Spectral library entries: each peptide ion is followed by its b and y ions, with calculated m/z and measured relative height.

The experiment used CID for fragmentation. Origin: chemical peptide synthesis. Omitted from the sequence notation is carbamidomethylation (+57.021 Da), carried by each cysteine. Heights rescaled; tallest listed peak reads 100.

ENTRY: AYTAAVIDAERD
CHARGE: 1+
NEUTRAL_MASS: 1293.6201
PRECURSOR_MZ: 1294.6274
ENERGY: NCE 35
MZ        Intensity assignment
407.1925  1         b4
419.1885  1         y3
478.2296  3         b5
490.2256  93        y4
577.2980  6         b6
605.2526  7         y5
690.3821  5         b7
718.3366  6         y6
805.4091  1         b8
817.4050  8         y7
876.4462  2         b9
888.4421  10        y8
959.4792  8         y9
1005.4888 2         b10
1060.5270 9         y10
1161.5898 100       b11
1223.5902 2         y11
//

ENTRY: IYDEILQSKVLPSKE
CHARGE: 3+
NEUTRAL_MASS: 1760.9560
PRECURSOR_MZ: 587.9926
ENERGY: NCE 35
MZ        Intensity assignment
182.0974  1         y3++
230.6237  1         y4++
276.1554  1         y2
277.1547  10        b2
287.1658  1         y5++
336.7000  1         y6++
363.1874  1         y3
392.1816  3         b3
400.7475  1         y7++
444.2635  2         y8++
460.2402  21        y4
508.2928  3         y9++
521.2242  3         b4
545.7926  5         b9++
564.8348  12        y10++
573.3243  9         y5
595.3268  2         b10++
621.3768  5         y11++
634.3083  4         b5
651.8688  5         b11++
672.3926  8         y6
685.8981  14        y12++
700.3952  1         b12++
743.4116  100       y13++
743.9112  87        b13++
747.3923  3         b6
800.4876  1         y7
807.9587  1         b14++
824.9432  43        y14++
875.4509  2         b7
887.5197  1         y8
962.4829  1         b8
1015.5782 1         y9
1090.5779 2         b9
1128.6624 1         y10
1189.6464 4         b10
1241.7463 1         y11
1302.7303 1         b11
1486.8152 1         b13
//

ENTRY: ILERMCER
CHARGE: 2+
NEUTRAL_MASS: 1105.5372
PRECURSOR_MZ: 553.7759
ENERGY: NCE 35
MZ        Intensity assignment
175.1190  38        y1
227.1754  13        b2
298.1200  2         y4++
304.1616  8         y2
322.1834  2         b5++
356.2180  3         b3
376.1705  100       y5++
402.1988  4         b6++
440.6918  16        y6++
464.1922  19        y3
497.2339  23        y7++
512.3191  30        b4
595.2327  47        y4
643.3596  13        b5
751.3338  2         y5
803.3903  18        b6
880.3764  4         y6
932.4329  85        b7
993.4604  1         y7
//

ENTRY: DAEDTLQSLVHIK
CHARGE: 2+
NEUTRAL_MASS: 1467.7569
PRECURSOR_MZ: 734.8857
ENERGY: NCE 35
MZ        Intensity assignment
260.1969  12        y2
316.1139  10        b3
397.2558  57        y3
431.1409  14        b4
469.2951  2         y8++
496.3242  54        y4
519.8190  9         y9++
532.1885  27        b5
577.3324  18        y10++
605.2910  2         b11++
609.4083  30        y5
641.8537  37        y11++
645.2726  26        b6
677.3723  33        y12++
696.4403  100       y6
773.3312  12        b7
824.4988  87        y7
860.3632  10        b8
937.5829  58        y8
973.4473  13        b9
1038.6306 38        y9
1072.5157 18        b10
1153.6576 26        y10
1209.5746 27        b11
1282.7002 3         y11
1322.6587 34        b12
//

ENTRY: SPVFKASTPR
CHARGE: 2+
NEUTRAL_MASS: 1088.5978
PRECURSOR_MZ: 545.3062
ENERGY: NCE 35
MZ        Intensity assignment
175.1190  2         y1
185.0921  6         b2
266.1479  34        y5++
272.1717  7         y2
280.1656  1         b5++
284.1605  25        b3
315.6841  1         b6++
330.1954  6         y6++
359.2001  1         b7++
373.2194  9         y3
403.7296  33        y7++
409.7240  1         b8++
431.2289  27        b4
453.2638  36        y8++
458.2504  2         b9++
460.2514  34        y4
501.7902  31        y9++
531.2885  97        y5
559.3239  8         b5
630.3610  17        b6
659.3835  72        y6
717.3930  7         b7
806.4519  100       y7
818.4407  5         b8
905.5203  17        y8
915.4935  2         b9
1002.5731 1         y9
//

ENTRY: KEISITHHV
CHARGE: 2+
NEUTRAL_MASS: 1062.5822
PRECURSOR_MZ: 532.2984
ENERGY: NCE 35
MZ        Intensity assignment
229.6341  1         b4++
247.1295  1         y4++
255.1452  35        y2
258.1448  7         b2
371.2289  13        b3
392.2041  14        y3
403.7296  4         y7++
405.2294  2         b7++
458.2609  9         b4
468.2509  21        y8++
473.7589  100       b8++
493.2518  39        y4
571.3450  21        b5
606.3358  14        y5
672.3926  8         b6
693.3679  47        y6
806.4519  49        y7
809.4516  51        b7
935.4945  47        y8
946.5105  3         b8
//

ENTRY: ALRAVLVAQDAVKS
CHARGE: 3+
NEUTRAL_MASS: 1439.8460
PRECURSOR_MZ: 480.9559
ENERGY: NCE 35
MZ        Intensity assignment
167.1103  1         y3++
171.1184  1         b3++
185.1284  2         b2
234.1448  21        y2
256.1712  1         b5++
260.1423  1         y5++
312.7132  8         b6++
324.1716  5         y6++
333.2133  7         y3
341.2296  4         b3
359.6901  15        y7++
362.2474  30        b7++
397.7660  34        b8++
404.2504  7         y4
409.2243  13        y8++
412.2667  4         b4
461.7953  24        b9++
465.7664  3         y9++
511.3351  7         b5
515.3006  1         y10++
519.2773  32        y5
519.3087  32        b10++
554.8273  34        b11++
604.3615  100       b12++
624.4191  23        b6
647.3359  23        y6
668.4090  77        b13++
685.4117  1         y13++
718.3730  21        y7
723.4875  24        b7
794.5247  7         b8
817.4414  4         y8
922.5833  1         b9
930.5255  1         y9
1037.6102 1         b10
1108.6473 3         b11
1207.7157 12        b12
//

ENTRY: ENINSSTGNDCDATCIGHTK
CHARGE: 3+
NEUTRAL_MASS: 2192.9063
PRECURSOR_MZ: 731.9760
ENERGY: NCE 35
MZ        Intensity assignment
244.0928  3         b2
248.1605  1         y2
278.1661  1         y5++
357.1768  2         b3
358.1814  1         y6++
385.2194  1         y3
442.2408  3         y4
444.2238  2         y8++
471.2198  1         b4
501.7373  1         y9++
555.3250  4         y5
558.2518  2         b5
581.7526  3         y10++
639.2661  8         y11++
645.2839  11        b6
696.2875  6         y12++
715.3556  13        y6
724.7983  18        y13++
746.3315  1         b7
775.3221  48        y14++
803.3530  1         b8
816.4033  2         y7
818.8381  74        y15++
862.3541  67        y16++
887.4404  1         y8
917.3959  1         b9
919.3756  100       y17++
973.8838  1         b18++
975.9177  28        y18++
1002.4673 1         y9
1032.4229 1         b10
1162.4979 1         y10
1192.4535 1         b11
1277.5249 1         y11
1307.4805 1         b12
1378.5176 1         b13
1479.5652 1         b14
1639.5959 1         b15
//

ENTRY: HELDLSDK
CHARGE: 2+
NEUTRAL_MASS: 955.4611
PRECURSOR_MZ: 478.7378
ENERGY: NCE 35
MZ        Intensity assignment
147.1128  7         y1
231.6316  1         y4++
262.1397  11        y2
267.1088  57        b2
304.6556  1         b5++
348.1716  1         b6++
349.1718  8         y3
380.1928  7         b3
410.2083  1         y7++
462.2558  93        y4
495.2198  85        b4
577.2828  14        y5
608.3038  11        b5
690.3668  100       y6
695.3359  10        b6
810.3629  40        b7
819.4094  65        y7
//

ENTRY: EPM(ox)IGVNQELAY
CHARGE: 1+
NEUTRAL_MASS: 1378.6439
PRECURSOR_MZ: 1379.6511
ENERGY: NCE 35
MZ        Intensity assignment
487.2221  1         b4
495.2449  2         y4
544.2436  1         b5
623.3035  6         y5
643.3120  7         b6
737.3464  17        y6
757.3549  5         b7
836.4149  1         y7
885.4135  10        b8
893.4363  10        y8
1006.5204 14        y9
1014.4561 15        b9
1127.5402 40        b10
1153.5558 19        y10
1198.5773 100       b11
1250.6085 4         y11
//

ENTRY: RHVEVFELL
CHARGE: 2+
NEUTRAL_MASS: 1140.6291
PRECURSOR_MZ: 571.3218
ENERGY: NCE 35
MZ        Intensity assignment
245.1860  7         y2
261.6428  1         b4++
294.1673  1         b2
311.1770  1         b5++
374.2286  2         y3
384.7112  2         b6++
393.2357  3         b3
449.2325  40        b7++
493.2713  1         y8++
505.7745  100       b8++
521.2970  7         y4
522.2783  4         b4
620.3654  1         y5
621.3467  15        b5
749.4080  1         y6
768.4152  8         b6
848.4764  1         y7
897.4577  23        b7
985.5353  1         y8
1010.5418 3         b8
//

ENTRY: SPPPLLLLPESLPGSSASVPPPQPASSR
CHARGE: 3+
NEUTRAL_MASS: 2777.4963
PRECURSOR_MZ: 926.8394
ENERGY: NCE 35
MZ        Intensity assignment
262.1510  1         y2
323.1694  1         y6++
371.6957  1         y7++
379.1976  1         b4
420.2201  5         y4
420.2221  5         y8++
468.7485  43        y9++
492.2816  1         b5
517.2729  7         y5
518.2827  3         y10++
597.3173  2         y12++
605.3657  1         b6
645.3315  2         y6
684.3493  2         y14++
718.4498  6         b7
742.3842  6         y7
761.3864  5         y16++
831.5339  17        b8
839.4370  6         y8
861.4445  3         y18++
936.4897  100       y9
974.4922  1         y20++
1035.5582 9         y10
1057.6292 1         b10
1087.5762 6         y22++
1122.5902 4         y11
1144.1183 1         y23++
1144.6613 2         b11
1193.6273 2         y12
1200.6603 2         y24++
1249.1866 1         y25++
1257.7454 21        b12
1280.6593 1         y13
1297.7130 2         y26++
1354.7981 1         b13
1367.6914 1         y14
1411.8196 1         b14
1424.7129 1         y15
1498.8516 2         b15
1521.7656 1         y16
1585.8835 1         b16
1634.8496 1         y17
1743.9528 1         b18
1843.0211 7         b19
//

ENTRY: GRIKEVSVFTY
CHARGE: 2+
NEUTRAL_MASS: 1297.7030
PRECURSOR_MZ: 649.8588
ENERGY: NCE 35
MZ        Intensity assignment
182.0812  1         y1
214.1299  3         b2
283.1288  45        y2
292.6794  1         b5++
327.2139  3         b3
342.2136  3         b6++
385.7296  3         b7++
430.1973  20        y3
435.2638  14        b8++
455.3089  17        b4
486.7555  5         y8++
508.7980  24        b9++
529.2657  3         y4
543.2975  1         y9++
559.3218  60        b10++
584.3515  24        b5
616.2977  5         y5
683.4199  47        b6
715.3661  5         y6
770.4519  15        b7
844.4087  1         y7
869.5203  100       b8
972.5037  2         y8
1016.5887 69        b9
1085.5878 3         y9
1117.6365 3         b10
//

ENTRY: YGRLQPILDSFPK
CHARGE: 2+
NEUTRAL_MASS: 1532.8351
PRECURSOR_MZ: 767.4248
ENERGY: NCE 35
MZ        Intensity assignment
221.0921  1         b2
244.1656  23        y2
358.1979  1         b6++
377.1932  4         b3
391.2340  4         y3
410.2342  1         y7++
414.7400  2         b7++
471.2820  2         b8++
478.2660  46        y4
490.2773  2         b4
522.7899  1         y9++
528.7955  1         b9++
572.3115  3         b10++
579.3319  1         y10++
593.2930  8         y5
618.3358  24        b5
645.8457  2         b11++
657.3824  1         y11++
685.8932  1         y12++
694.3721  1         b12++
706.3770  8         y6
715.3886  2         b6
819.4611  1         y7
828.4727  12        b7
916.5139  24        y8
941.5567  14        b8
1044.5724 2         y9
1056.5836 100       b9
1143.6157 13        b10
1157.6565 5         y10
1290.6841 89        b11
1313.7576 1         y11
1370.7791 1         y12
1387.7368 1         b12
//